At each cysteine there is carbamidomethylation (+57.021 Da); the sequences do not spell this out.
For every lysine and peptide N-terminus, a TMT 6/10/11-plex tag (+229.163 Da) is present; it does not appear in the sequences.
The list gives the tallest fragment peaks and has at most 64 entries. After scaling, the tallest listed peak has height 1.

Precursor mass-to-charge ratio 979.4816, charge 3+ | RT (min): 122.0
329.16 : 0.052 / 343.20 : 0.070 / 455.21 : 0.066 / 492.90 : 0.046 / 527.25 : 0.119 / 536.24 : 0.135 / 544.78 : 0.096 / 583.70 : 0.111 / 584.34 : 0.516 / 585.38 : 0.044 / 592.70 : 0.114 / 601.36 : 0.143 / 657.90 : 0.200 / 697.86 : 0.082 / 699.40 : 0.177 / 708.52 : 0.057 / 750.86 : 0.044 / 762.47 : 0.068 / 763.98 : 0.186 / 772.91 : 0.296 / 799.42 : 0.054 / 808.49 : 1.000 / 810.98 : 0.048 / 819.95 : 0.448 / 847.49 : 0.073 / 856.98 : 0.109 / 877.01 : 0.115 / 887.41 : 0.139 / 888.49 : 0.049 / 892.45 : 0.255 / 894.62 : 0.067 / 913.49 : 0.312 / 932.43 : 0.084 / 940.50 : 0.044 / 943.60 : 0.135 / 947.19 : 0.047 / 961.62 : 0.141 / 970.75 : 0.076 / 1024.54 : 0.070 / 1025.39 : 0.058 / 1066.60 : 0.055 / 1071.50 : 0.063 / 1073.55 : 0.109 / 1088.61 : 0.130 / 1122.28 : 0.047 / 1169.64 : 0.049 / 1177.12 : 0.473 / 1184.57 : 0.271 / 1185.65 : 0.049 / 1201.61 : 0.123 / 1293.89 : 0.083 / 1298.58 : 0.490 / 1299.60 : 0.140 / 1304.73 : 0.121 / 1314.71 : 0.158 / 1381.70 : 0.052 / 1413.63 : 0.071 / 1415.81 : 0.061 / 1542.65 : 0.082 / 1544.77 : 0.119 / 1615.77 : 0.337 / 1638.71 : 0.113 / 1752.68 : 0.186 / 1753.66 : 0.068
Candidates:
- VPCCTHSLPIEDPQWSTDPAQIR | 0.99
Chemical formula: C124[13C]4H199N34[15N]O40S2
Error: +2.4 ppm
Bond coverage: 14 of 22
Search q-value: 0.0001
Source protein: Protein TESPA1 (TESPA1, A2RU30)
Residues: 388-410
Neutral mass: 2935.423 Da
Residues the ladder does not order: P2-T5, P9-I10, S16-T17, P19-I22
Explained peaks: b1 (329.16), b6++ (492.90), b7-H2O++ (527.25), b7++ (536.24), y5 (584.34), y5 isotope (585.38), b8++ (592.70), y10++ (601.36), b10++ (697.86), y6 (699.40), b11++ (762.47), b12-H2O++ (810.98), b12++ (819.95), b5 (847.49), y15++ (877.01), y8 (887.41), y8 isotope (888.49), b14++ (932.43), b7 (1071.50), y9 (1073.55), b18++ (1177.12), b8 (1184.57), b8 isotope (1185.65), y10 (1201.61), y11 (1298.58), y11 isotope (1299.60), y22++ (1304.73), b22++ (1381.70), y12 (1413.63), y13 (1542.65), b12 (1638.71)

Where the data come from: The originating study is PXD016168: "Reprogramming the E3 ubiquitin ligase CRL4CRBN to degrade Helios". Sampled organism(s): Homo sapiens. Digestion protease: trypsin. Tandem mass spectra were obtained on Orbitrap Fusion Lumos by means of CID fragmentation. MS2 resolution: low (0.5 m/z tolerance).